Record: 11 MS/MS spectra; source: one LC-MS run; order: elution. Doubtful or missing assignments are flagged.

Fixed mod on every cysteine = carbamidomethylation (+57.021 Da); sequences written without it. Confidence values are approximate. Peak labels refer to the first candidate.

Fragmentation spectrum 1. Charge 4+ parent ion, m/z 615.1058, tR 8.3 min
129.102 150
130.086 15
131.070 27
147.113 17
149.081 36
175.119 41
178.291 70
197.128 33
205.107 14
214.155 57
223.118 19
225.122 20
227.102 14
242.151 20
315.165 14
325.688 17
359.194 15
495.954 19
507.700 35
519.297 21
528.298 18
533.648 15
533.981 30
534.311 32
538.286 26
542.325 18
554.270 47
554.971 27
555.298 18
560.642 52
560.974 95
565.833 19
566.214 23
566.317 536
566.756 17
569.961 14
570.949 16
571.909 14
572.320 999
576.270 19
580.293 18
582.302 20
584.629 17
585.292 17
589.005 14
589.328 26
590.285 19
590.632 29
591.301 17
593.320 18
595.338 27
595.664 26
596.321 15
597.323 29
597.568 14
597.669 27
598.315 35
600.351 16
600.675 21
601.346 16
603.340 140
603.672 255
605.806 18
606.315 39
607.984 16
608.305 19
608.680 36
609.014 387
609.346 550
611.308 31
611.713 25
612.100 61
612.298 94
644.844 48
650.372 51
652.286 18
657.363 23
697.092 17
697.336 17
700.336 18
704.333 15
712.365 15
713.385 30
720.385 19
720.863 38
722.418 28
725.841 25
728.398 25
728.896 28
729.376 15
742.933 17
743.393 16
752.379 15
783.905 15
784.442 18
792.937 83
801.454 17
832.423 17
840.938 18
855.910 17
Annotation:
129.102,y1-H2O
650.372,b6-H2O
555.298,b5
147.113,y1
130.086,y1-NH3
Match: QQAVQLNIFTAVLSALKGLAENK as its M+1 isotope
Est. probability: 0.15
Next best: NVALGEPLRVRVLCCLTFLVK (0.10); something unlisted (0.75)

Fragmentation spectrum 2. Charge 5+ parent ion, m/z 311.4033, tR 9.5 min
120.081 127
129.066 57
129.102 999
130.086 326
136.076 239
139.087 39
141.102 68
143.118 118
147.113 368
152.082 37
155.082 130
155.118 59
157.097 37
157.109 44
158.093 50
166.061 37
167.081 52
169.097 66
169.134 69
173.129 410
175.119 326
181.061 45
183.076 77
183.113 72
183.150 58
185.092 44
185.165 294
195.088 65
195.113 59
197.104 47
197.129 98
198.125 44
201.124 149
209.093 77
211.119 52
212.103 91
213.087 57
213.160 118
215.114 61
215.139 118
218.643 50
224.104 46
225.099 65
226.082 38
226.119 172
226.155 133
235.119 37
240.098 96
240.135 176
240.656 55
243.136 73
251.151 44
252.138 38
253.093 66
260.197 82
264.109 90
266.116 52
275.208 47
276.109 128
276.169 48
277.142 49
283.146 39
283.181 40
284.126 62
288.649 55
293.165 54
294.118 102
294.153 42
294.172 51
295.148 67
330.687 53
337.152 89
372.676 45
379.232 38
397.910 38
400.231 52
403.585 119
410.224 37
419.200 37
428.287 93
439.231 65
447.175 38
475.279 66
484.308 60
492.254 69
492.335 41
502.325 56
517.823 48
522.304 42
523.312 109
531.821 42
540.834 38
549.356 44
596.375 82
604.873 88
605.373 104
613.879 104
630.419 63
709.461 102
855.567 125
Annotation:
129.102,y1-H2O
147.113,y1
130.086,y1-NH3
185.165,a2
855.567,y7
213.160,b2
605.373,y10-H2O 2+ isotope
613.879,y10 2+
709.461,internal PKKELI
428.287,y7 2+
604.873,y10-H2O 2+
596.375,internal PKKEL
260.197,y2
630.419,y5
502.325,y4
549.356,y9 2+
492.335,y8 2+
Match: IVIENKPKKELIK as its M+1 isotope
Est. probability: 0.99

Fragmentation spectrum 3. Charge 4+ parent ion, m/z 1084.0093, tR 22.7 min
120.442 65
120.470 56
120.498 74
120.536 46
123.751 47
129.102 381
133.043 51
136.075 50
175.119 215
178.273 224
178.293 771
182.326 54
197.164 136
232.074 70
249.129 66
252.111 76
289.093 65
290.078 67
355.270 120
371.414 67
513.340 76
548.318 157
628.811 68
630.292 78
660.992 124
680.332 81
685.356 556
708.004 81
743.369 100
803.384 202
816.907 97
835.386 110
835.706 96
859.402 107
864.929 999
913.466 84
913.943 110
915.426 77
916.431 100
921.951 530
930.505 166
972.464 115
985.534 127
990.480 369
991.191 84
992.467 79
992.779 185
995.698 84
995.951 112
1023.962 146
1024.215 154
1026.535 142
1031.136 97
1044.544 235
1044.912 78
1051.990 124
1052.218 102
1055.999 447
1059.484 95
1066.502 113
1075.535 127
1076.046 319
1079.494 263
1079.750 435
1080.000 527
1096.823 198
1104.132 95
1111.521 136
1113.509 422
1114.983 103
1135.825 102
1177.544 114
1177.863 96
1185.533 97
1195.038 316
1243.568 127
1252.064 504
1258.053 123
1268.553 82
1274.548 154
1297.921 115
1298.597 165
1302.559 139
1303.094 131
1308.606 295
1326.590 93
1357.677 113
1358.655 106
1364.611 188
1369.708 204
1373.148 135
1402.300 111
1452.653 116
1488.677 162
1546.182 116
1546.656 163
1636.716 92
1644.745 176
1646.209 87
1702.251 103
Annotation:
864.929,y14 2+
685.356,y11 2+
921.951,y15 2+
1252.064,y20 2+
1055.999,y17 2+
1113.509,y18 2+
990.480,y16 2+
1195.038,y19 2+
1308.606,y21 2+
1044.544,b9
175.119,y1
1369.708,y11
1096.823,y27 3+
1644.745,y27 2+
930.505,b8
548.318,y4
1026.535,b9-H2O
1111.521,b19 2+
1243.568,y20-NH3 2+
355.270,b3
1452.653,y23 2+
972.464,b17 2+
1177.544,y29 3+
1357.677,b12
1326.590,y33 3+
915.426,y22 3+
252.111,internal HN
513.340,b5
232.074,internal AC
628.811,y10 2+
290.078,internal CE
133.043,Imm-C(cam)
136.075,Imm-Y
Match: KILSACEKNPTDACQLNYDMHNPFDICAASYRPIYR as its M+1 isotope
Est. probability: 0.98

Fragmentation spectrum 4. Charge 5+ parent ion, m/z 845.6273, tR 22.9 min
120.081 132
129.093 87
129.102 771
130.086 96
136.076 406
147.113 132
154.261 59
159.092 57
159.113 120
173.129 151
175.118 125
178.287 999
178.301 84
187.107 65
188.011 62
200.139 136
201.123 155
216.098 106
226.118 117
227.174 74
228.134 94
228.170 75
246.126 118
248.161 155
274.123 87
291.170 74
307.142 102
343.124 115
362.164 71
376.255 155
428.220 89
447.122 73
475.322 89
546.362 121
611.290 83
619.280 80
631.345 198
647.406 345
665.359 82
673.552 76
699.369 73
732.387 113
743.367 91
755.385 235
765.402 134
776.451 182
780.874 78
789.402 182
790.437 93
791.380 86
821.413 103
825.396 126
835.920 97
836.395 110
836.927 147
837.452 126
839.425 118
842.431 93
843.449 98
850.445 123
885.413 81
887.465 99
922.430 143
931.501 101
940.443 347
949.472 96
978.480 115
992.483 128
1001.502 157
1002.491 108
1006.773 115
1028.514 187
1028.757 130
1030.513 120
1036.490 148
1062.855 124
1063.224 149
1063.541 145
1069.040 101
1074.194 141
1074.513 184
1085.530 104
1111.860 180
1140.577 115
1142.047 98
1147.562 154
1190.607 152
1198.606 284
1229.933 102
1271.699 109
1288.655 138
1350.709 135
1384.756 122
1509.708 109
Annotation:
129.102,y1-H2O
136.076,Imm-Y
940.443,b9
647.406,y6
1198.606,y21 2+
776.451,y7
1111.860,b31 3+
248.161,y2
376.255,y3
201.123,b2
173.129,a2
922.430,b9-H2O
120.081,Imm-F
147.113,y1
546.362,y5
159.113,y4 3+
1085.530,b21-H2O 2+
887.465,y16 2+
130.086,y1-NH3
475.322,y4
611.290,b12 2+
Match: LSLEGDHSTPPSAYGSVKPYTNFDAERDALNIETAVKTK as its M+2 isotope
Est. probability: 0.90

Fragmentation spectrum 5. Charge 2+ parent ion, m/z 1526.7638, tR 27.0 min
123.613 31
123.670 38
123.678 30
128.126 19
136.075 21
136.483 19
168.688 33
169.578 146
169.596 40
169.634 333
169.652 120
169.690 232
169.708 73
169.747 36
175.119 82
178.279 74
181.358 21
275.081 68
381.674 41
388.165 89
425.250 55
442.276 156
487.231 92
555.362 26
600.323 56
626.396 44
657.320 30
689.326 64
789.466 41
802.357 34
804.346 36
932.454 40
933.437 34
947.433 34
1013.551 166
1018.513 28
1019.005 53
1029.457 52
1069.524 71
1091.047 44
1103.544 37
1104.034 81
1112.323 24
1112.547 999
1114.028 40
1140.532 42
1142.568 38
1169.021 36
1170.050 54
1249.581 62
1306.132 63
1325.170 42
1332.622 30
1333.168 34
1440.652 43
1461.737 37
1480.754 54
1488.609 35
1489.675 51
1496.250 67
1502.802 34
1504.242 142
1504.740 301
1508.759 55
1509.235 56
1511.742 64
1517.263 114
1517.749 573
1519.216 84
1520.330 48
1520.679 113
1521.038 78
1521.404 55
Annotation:
1112.547,y18 2+
1517.749,precursor-NH3 2+
1013.551,y9
442.276,y4
1517.263,precursor-H2O 2+
487.231,b4
388.165,b3
175.119,y1
1104.034,y18-NH3 2+
275.081,b2
600.323,b5
425.250,y4-NH3
1170.050,y19 2+
626.396,y6
789.466,y7
1103.544,y18-H2O 2+
1018.513,y16 2+
555.362,y5
136.075,Imm-Y
Match: NCIVLIDSTPYRQWYESHYALPLGR as its M+1 isotope
Est. probability: 0.98

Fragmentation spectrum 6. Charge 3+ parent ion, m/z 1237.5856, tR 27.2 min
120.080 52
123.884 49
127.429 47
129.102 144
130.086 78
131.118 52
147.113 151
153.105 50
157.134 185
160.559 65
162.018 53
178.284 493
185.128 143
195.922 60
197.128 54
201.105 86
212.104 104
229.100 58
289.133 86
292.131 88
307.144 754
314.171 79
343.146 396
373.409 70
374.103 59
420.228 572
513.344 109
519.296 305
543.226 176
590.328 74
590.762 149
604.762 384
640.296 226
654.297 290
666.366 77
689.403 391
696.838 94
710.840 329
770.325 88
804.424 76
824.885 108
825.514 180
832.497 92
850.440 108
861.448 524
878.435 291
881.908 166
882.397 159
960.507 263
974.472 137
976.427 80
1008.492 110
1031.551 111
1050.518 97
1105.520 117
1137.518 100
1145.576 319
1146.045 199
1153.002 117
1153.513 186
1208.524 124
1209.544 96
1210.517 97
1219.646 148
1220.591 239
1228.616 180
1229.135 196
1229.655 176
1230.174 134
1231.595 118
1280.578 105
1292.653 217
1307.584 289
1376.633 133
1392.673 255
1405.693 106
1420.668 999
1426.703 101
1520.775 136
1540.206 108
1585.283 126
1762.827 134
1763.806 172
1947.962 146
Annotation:
1420.668,b12
307.144,y2
420.228,y3
861.448,y8
343.146,internal PMN
689.403,y6
604.762,b10 2+
710.840,b12 2+
1145.576,y11
519.296,y4
654.297,b11 2+
1307.584,b11
960.507,y9
1392.673,a12
640.296,b6
1292.653,y12
1153.513,b20 2+ isotope
157.134,a2
881.908,b15 2+
147.113,y1
1947.962,y18
129.102,y1-H2O
185.128,b2
974.472,y18 2+
1520.775,y14
1762.827,b15
1208.524,b10
1231.595,precursor-NH3 3+
1153.002,b20 2+
1031.551,y10
824.885,b14 2+
212.104,internal NP
1209.544,b21 2+
201.105,internal PM-CO
289.133,y2-H2O
314.171,b3
130.086,y1-NH3
804.424,y7
229.100,internal PM
120.080,Imm-F
Match: ALENDPDCRHVIPMNPNTDDLFNAVGDGIVLCK as its M+1 isotope
Est. probability: 0.95

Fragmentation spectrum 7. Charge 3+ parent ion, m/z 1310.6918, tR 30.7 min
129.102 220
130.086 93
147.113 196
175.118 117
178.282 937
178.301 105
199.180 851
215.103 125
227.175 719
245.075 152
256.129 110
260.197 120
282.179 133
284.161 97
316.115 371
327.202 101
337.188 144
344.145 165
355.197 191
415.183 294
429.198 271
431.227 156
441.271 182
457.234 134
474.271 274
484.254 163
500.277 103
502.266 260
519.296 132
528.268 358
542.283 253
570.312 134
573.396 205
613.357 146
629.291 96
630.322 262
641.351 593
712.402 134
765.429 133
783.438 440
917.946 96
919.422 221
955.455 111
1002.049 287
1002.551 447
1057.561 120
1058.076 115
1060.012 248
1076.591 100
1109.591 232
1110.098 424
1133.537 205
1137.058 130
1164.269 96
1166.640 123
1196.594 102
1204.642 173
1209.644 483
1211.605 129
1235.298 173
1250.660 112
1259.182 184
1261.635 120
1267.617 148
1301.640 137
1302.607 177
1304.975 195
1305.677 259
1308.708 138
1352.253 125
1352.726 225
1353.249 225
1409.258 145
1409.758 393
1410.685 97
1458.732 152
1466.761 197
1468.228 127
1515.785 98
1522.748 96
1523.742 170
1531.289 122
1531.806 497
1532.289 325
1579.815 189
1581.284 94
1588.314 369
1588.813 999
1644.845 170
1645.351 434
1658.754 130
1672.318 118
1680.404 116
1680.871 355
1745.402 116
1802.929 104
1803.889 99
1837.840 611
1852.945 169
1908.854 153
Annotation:
1588.813,y28 2+
199.180,a2
227.175,b2
641.351,b6
1209.644,y21 2+
1002.551,y17 2+ isotope
1645.351,y29 2+
1110.098,y19 2+ isotope
1409.758,y25 2+ isotope
316.115,internal DEA
1680.871,y30 2+
415.183,internal VDEA
1002.049,y17 2+
429.198,internal DEAI
1109.591,y19 2+
129.102,y1-H2O
573.396,y5
1466.761,y26 2+
147.113,y1
1579.815,y28-H2O 2+
1259.182,y22 2+
441.271,b4
1235.298,y33 3+
344.145,internal VDE
613.357,a6
1409.258,y25 2+
1308.708,y23 2+
570.312,b5
1352.253,y24 2+
1531.289,y27 2+
260.197,y2
1057.561,y18-NH3 2+
1745.402,y31 2+
1250.660,y22-NH3 2+
1802.929,y32 2+
130.086,y1-NH3
Match: LIVDEAIN[+0.9840]EDNSVVSLSQPKMDELQLFRGDTVLLK
Est. probability: 0.65
Next best: LIVDEAINEDNSVVSLSQPKMDELQLFRGDTVLLK as its M+1 isotope (0.20); something unlisted (0.15)

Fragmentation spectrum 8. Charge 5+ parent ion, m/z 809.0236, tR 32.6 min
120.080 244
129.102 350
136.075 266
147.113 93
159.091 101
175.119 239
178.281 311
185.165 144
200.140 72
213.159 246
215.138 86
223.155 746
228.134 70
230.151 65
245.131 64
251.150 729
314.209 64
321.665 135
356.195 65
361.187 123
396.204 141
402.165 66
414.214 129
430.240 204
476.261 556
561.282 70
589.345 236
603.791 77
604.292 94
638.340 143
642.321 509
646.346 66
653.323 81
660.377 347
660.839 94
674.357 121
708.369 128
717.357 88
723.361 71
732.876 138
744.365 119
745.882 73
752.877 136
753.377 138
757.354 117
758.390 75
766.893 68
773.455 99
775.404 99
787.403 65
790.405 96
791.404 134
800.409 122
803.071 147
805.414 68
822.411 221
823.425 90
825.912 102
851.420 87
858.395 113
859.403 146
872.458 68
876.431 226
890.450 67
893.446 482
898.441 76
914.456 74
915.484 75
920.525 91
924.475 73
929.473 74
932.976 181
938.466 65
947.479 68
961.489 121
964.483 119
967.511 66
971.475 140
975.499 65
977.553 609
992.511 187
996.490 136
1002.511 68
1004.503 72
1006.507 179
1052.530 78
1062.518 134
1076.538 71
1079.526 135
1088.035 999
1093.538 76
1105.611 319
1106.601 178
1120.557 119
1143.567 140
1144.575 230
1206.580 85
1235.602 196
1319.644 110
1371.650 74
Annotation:
642.321,y6
136.075,Imm-Y
213.159,b2
175.119,y1
430.240,y4
859.403,y8 isotope
185.165,a2
971.475,y9
321.665,y6 2+
757.354,y7
858.395,y8
159.091,Imm-W
1052.530,y10-H2O
805.414,precursor-NH3 5+
890.450,b16-H2O 2+
967.511,y27 3+
314.209,b3
Match: VLTPTQVMNRPSSISWDGLDPGKLYTLVLTDPDAPSR as its M+1 isotope
Est. probability: 0.90

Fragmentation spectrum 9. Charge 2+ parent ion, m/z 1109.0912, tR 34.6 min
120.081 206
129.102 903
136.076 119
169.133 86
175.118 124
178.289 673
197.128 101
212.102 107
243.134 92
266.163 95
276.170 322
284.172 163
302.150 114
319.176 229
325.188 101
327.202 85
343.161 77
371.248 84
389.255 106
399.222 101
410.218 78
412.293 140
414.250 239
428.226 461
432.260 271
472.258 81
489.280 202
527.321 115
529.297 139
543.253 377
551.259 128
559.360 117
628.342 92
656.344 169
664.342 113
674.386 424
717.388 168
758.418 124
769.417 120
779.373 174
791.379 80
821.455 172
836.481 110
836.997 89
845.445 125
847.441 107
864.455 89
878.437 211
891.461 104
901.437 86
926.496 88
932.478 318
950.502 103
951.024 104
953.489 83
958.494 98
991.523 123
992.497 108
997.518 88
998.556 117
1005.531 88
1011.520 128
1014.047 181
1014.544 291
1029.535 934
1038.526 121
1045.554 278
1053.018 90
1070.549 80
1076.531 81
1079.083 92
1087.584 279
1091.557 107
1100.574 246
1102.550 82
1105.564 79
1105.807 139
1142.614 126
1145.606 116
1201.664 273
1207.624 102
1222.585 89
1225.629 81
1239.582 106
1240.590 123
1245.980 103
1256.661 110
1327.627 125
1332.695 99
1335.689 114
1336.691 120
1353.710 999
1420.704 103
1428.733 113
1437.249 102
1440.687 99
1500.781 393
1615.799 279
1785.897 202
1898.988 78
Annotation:
1353.710,y12
1029.535,y9
129.102,y1-H2O
428.226,y4
1500.781,y13
543.253,y5
932.478,y8
1014.544,y18 2+ isotope
1615.799,y14
432.260,b3
1100.574,precursor-NH3 2+
414.250,b3-H2O
319.176,b2
120.081,Imm-F
489.280,b4
1785.897,y16
1014.047,y18 2+
656.344,y6
717.388,b6
284.172,y2
412.293,internal KLGL
1011.520,y9-H2O
1142.614,y10
769.417,y7
1336.691,y12-NH3
136.076,Imm-Y
302.150,b2-NH3
1335.689,y12-H2O
1256.661,y11
847.441,b7-NH3
212.102,internal PN
399.222,internal LGLD
325.188,internal PNL
958.494,b17-H2O 2+
266.163,y2-H2O
864.455,b7
1005.531,y18-NH3 2+
472.258,b4-NH3
410.218,y4-H2O
1898.988,y17
Match: [+43.0058]-FKLGLDFPNLPYLIDGSHK
Est. probability: 0.90

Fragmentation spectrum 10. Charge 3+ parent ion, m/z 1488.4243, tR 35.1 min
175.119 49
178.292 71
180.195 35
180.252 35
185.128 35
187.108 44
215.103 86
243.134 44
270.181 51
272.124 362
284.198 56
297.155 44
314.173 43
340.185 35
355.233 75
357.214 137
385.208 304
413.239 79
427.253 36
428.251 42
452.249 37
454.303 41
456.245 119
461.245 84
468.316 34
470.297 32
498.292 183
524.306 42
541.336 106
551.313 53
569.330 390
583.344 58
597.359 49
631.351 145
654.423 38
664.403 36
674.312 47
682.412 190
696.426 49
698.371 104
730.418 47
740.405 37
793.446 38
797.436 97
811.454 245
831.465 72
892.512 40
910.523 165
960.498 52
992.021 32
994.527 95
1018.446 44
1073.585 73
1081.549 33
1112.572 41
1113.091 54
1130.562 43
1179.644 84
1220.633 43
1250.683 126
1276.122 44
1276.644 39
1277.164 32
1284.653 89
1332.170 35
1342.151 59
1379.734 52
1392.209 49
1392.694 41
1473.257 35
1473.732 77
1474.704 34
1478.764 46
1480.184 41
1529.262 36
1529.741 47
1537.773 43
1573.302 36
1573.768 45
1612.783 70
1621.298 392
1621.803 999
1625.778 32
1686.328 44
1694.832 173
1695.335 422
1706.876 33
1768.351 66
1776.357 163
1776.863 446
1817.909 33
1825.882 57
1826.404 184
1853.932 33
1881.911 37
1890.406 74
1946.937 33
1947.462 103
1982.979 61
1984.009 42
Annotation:
1621.803,y29 2+
1776.863,y31 2+
1695.335,y30 2+
569.330,b6
272.124,b3
385.208,b4
811.454,b8
682.412,b7
1826.404,y32 2+
498.292,b5
910.523,b9
631.351,y6
357.214,a4
1250.683,y12
541.336,a6
1947.462,y34 2+
994.527,y9
1284.653,y23 2+
215.103,b2
461.245,y4
1179.644,y11
413.239,internal ALEV
355.233,internal GILA
1073.585,b10
831.465,y8
1612.783,y29-H2O 2+
1768.351,y31-NH3 2+
1982.979,y35 2+
284.198,internal GIL
551.313,b6-H2O
1379.734,y13
270.181,internal VGI
175.119,y1
730.418,y7
243.134,internal LE
187.108,a2
1686.328,y30-H2O 2+
314.173,internal ALE
892.512,b9-H2O
793.446,b8-H2O
1881.911,y33-H2O 2+
664.403,b7-H2O
427.253,internal LALE
185.128,internal LA
1706.876,y16
1853.932,y17
470.297,a5
Match: DVGILALEVYFPAQ[+0.9840]YVDQTDLEKFNNVEAGKYTVGLGQTR as its M+1 isotope
Est. probability: 0.60
Next best: DVGILALEVYFPAQYVDQ[+0.9840]TDLEKFNNVEAGKYTVGLGQTR as its M+1 isotope (0.15); DVGILALEVYFPAQYVDQTDLEKFN[+0.9840]NVEAGKYTVGLGQTR as its M+1 isotope (0.05); DVGILALEVYFPAQYVDQTDLEKFNN[+0.9840]VEAGKYTVGLGQTR as its M+1 isotope (0.05)

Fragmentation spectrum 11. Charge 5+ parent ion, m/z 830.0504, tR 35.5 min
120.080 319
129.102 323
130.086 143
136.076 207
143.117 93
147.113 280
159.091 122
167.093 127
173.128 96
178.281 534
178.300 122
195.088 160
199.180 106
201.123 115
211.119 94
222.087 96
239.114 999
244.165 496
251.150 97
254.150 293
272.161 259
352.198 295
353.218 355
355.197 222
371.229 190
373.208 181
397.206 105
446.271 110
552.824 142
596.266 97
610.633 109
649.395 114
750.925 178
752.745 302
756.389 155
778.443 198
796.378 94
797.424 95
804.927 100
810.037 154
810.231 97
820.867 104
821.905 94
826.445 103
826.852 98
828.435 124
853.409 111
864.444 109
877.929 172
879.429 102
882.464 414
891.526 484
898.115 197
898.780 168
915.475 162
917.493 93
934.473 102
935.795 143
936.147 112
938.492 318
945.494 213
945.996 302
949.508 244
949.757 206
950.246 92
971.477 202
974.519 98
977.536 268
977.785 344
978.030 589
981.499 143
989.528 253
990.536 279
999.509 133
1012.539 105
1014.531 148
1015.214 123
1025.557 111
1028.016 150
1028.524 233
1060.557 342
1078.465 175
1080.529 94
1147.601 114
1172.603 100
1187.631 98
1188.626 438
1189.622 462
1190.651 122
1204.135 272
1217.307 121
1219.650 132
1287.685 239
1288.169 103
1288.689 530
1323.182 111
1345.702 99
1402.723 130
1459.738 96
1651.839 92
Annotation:
239.114,b2
891.526,y7
882.464,b23 3+
353.218,internal LEK-H2O
129.102,y1-H2O
120.080,Imm-F
938.492,b25 3+
945.996,b17 2+ isotope
752.745,y19 3+
352.198,b3
147.113,y1
945.494,b17 2+
778.443,y6
371.229,internal LEK
750.925,y13 2+
1014.531,b27 3+
130.086,y1-NH3
552.824,y9 2+
1219.650,y10
1402.723,b13-NH3
649.395,y5
1323.182,b23 2+
446.271,y7 2+
397.206,internal LDPA
826.445,precursor-NH3 5+
596.266,b5
211.119,a2
796.378,b7
Match: THLEDSLSLGRPLLIEDIREELDPALDNVLEKNFIK as its M+1 isotope
Est. probability: 0.90

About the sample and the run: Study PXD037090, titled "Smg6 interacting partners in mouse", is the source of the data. The sample originates from Mus musculus. Experimental condition: material: chromatoid body from testis; genotype: Smg6 germ-cell conditional knockout (Ngn3-Cre); extract: DDX4 immunoprecipitation (chromatoid body isolation). The protease here was trypsin. Which instrument and fragmentation? LTQ Orbitrap Elite and HCD.